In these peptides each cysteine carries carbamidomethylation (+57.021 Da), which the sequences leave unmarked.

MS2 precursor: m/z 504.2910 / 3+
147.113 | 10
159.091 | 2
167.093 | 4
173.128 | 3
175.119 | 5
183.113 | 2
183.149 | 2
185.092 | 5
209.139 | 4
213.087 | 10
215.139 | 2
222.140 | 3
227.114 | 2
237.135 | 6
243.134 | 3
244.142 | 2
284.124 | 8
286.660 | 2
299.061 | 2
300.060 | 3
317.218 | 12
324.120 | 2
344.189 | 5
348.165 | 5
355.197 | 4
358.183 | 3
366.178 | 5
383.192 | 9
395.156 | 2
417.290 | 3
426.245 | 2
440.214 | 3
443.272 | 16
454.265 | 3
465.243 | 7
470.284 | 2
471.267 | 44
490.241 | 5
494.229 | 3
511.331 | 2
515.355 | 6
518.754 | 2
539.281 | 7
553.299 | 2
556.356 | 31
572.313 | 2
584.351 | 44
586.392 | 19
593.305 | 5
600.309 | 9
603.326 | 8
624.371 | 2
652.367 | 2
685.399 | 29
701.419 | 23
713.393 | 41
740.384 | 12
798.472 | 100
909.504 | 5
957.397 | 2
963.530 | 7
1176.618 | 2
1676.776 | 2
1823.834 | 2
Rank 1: SRGGILEPN[Deamidated]AVVGIK - high
Modifications: deamidation on N9 | Chemical formula: C66H115N19O21 | Calculated monoisotopic mass: 1509.8515 Da | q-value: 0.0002 | From protein: Acetyl-CoA carboxylase (pod-2, H2L0M0) | Position in protein: 1977-1991 | Taxon: Caenorhabditis elegans | Precursor neutral mass: 1509.851 Da | Order taken from the database: S1-R2, G13-I14
Peaks accounted for: 147.113 = y1, 185.092 = internal-PN[Deamidated]-CO, 213.087 = internal-PN[Deamidated], 215.139 = internal-LE-CO, 227.114 = b2-NH3, 243.134 = internal-LE, 244.142 = b2, 284.124 = internal-PN[Deamidated]A, 317.218 = y3, 358.183 = b4, 383.192 = internal-PN[Deamidated]AV, 443.272 = a5, 471.267 = b5, 490.241 = b10-NH3^2+, 515.355 = y5, 539.281 = internal-PN[Deamidated]AVVG, 556.356 = a6, 584.351 = b6, 586.392 = y6, 685.399 = a7, 701.419 = y7, 713.393 = b7, 798.472 = y8, 909.504 = y9-H2O

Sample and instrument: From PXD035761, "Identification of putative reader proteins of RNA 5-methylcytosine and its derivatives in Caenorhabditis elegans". Sample origin: Caenorhabditis elegans. Experimental condition: material: whole worm lysate, RNA bait pulldown; time: gravid adult; medium: NGM plates with E. coli HB101. Digestion enzyme: trypsin. Source instrument: Q Exactive. Where isotope peaks gave a fragment's charge, it was converted to its singly charged m/z.